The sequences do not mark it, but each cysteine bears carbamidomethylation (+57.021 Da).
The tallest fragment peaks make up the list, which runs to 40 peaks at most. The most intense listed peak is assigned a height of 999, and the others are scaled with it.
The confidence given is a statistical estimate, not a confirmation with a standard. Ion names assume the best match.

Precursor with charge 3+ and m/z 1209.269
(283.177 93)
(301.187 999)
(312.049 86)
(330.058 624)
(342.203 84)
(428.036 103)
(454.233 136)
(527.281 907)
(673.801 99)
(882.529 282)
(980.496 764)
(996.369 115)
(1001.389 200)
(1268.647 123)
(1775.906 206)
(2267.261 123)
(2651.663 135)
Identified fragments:
mz,ion
301.19,y3
527.28,y5
980.50,y9
882.53,b8
283.18,y3-H2O
1775.91,y31-H2O++
342.20,int. ELV
454.23,int. PDQL
Likeliest peptide: GKIELVEIPTNDETNDNIVTYWTPDQLPEPGK [0.60]

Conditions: The protein sample was treated with trypsin for digestion.